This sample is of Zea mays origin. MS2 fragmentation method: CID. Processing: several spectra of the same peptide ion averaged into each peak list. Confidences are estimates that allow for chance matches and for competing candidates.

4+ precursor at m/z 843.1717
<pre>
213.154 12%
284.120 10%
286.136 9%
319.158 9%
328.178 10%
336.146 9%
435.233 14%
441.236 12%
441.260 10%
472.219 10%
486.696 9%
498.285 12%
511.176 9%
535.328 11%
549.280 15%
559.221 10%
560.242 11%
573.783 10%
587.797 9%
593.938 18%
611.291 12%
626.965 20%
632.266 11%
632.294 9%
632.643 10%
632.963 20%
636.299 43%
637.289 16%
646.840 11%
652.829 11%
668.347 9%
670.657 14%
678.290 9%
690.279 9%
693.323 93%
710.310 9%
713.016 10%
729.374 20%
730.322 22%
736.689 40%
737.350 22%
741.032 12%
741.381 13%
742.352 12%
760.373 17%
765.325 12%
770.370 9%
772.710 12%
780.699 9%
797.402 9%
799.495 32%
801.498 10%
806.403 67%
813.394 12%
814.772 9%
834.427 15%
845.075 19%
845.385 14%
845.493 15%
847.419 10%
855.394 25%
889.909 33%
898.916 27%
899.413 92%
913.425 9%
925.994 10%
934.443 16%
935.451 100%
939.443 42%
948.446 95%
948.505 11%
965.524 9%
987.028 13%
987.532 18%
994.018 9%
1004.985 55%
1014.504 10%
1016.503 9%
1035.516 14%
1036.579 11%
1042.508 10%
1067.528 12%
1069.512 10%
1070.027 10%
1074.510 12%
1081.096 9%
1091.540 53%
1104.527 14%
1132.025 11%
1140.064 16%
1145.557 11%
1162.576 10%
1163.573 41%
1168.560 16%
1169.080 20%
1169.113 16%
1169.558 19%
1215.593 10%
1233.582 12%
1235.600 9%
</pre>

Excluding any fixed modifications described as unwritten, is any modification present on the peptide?
No.

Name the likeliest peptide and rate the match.
LPTEWIHHPWDAPESVLQAAGVELGSNYPR (prob. 99%)

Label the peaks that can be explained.
m/z 213.15: VL internal
m/z 284.12: DAP internal
m/z 286.14: GVE internal
m/z 435.23: y3
m/z 441.24: b4
m/z 549.28: y4
m/z 632.64: b16+++
m/z 636.30: y5
m/z 693.32: y6
m/z 713.02: b18+++
m/z 729.37: y14-NH3++
m/z 736.69: b19+++
m/z 742.35: b12++
m/z 760.37: b20+++
m/z 806.40: y7
m/z 855.39: b14++
m/z 889.91: b15-H2O++
m/z 898.92: b15++
m/z 935.45: y8
m/z 939.44: b16-H2O++
m/z 948.45: b16++
m/z 1004.99: b17++
m/z 1014.50: b8
m/z 1016.50: y9-H2O
m/z 1074.51: y10-NH3
m/z 1091.54: y10
m/z 1104.53: b19++
m/z 1140.06: b20++
m/z 1145.56: y11-NH3
m/z 1162.58: y11
m/z 1168.56: b21++
m/z 1169.08: b21++ isotope
m/z 1169.56: y22-H2O++
m/z 1215.59: y12-H2O
m/z 1233.58: y12

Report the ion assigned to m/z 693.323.
The peak at m/z 693.323 is the ion y6, which here means the last 6 residues (GSNYPR), charge 1+.

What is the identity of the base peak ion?
The ion y8 gives the peak at m/z 935.451; it corresponds to the last 8 residues (ELGSNYPR), charge 1+.